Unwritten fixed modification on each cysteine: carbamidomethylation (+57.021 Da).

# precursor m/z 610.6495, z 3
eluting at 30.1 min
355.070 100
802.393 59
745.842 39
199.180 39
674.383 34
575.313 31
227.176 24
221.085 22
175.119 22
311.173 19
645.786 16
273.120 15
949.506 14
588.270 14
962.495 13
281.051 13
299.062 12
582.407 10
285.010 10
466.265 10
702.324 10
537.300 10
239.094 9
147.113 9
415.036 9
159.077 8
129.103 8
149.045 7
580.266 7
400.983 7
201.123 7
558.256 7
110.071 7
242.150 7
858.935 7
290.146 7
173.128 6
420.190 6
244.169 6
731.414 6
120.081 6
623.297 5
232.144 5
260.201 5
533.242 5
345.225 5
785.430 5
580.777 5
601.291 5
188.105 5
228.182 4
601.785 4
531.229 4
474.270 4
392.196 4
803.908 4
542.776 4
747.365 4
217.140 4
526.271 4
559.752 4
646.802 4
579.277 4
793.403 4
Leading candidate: ILISLATGNREEGGEDR - 0.99
Chemical formula: C75H128N24O29; Monoisotopic mass: 1828.9279 Da; Precursor mass error: -0.7 ppm; Matched intensity: 32%; Bonds covered: 10 of 16; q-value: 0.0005; Protein match: Annexin A6 (ANXA6, P79134); Protein positions: 500-516; Observed mass: 1828.927 Da; Residues the ladder does not order: A6-T7, N9-E12, G13-E15
Interpreted peaks: 175.119 (y1) | 290.146 (y2) | 533.242 (y5) | 531.229 (y9^2) | 559.752 (y10^2) | 645.786 (y12^2) | 702.324 (y13^2) | 745.842 (y14^2) | 802.393 (y15^2) | 858.935 (y16^2) | 227.176 (b2) | 273.120 (y2-NH3) | 199.180 (a2)
Likely also present: TGNFQVTELGR/2 at m/z 611.31, with 159.077 (b2) | 345.225 (y3) | 420.190 (b4) | 474.270 (y4) | 575.313 (y5) | 674.383 (y6) | 949.506 (y8)

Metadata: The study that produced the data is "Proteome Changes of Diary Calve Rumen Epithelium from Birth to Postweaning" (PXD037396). Organism(s): Bos taurus. Rumen epithelium ground in liquid nitrogen, lysed in urea buffer, reduced, alkylated, acetone precipitated, trypsin digested and C18 desalted. Label-free nanoLC-MS/MS on a C18 column with a Q Exactive HF, data-dependent top-40 HCD. The sample: strain: Holstein; material: rumen epithelium. Digestion enzyme: trypsin. Acquisition: HCD on Q Exactive HF.